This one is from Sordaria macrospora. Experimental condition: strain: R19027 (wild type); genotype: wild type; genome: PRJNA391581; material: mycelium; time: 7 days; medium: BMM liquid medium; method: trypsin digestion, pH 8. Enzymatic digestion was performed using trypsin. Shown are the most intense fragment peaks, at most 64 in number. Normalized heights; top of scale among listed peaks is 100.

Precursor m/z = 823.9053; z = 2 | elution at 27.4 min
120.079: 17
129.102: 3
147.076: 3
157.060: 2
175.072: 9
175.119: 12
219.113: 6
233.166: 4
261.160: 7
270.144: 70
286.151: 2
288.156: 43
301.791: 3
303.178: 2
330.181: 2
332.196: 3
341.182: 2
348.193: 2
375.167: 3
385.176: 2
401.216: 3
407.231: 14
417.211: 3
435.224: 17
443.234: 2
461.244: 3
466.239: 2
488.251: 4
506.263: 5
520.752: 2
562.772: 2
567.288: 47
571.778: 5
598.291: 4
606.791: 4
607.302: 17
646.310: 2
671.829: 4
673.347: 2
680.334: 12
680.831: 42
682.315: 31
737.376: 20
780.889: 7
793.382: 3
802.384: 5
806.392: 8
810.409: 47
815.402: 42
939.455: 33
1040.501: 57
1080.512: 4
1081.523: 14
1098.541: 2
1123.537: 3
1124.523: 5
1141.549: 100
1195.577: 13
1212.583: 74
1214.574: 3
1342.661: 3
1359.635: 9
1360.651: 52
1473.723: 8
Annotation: 175.119 [y1+]; 303.178 [y2+]; 466.239 [y3+]; 567.288 [y4+]; 682.315 [y5+]; 810.409 [y6+]; 939.455 [y7+]; 1040.501 [y8+]; 520.752 [y8++]; 1141.549 [y9+]; 1212.583 [y10+]; 606.791 [y10++]; 1359.635 [y11+]; 680.334 [y11++]; 175.072 [b2+]; 288.156 [b3+]; 435.224 [b4+]; 506.263 [b5+]; 607.302 [b6+]; 1080.512 [b10+]; 286.151 [y2-NH3+]; 793.382 [y6-NH3+]; 1123.537 [y9-H2O+]; 1124.523 [y9-NH3+]; 562.772 [y9-NH3++]; 1195.577 [y10-NH3+]; 598.291 [y10-NH3++]; 157.060 [b2-H2O+]; 270.144 [b3-H2O+]; 417.211 [b4-H2O+]; 488.251 [b5-H2O+]; 147.076 [a2+]; 407.231 [a4+]; 815.402 [parent-NH3++]; 219.113 [internal FA]; 233.166 [internal LF-CO]; 261.160 [internal LF]; 330.181 [internal SLF-H2O]; 332.196 [internal LFA]; 348.193 [internal SLF]; 120.079 [imm. F]
Sequence: SSLFATTEKDTYQR
Confidence: 99%
Other candidates: none
Modifications: none; Chemical formula: C71H111N19O26; Mass error: +0.8 ppm; Matched intensity: 79%; Protein match: Guanine nucleotide-exchange factor SEC12 (SMACR_06448, A0A8S8ZIM4); Organism: Sordaria macrospora; Observed mass: 1645.796 Da; Stretches of unproven order: none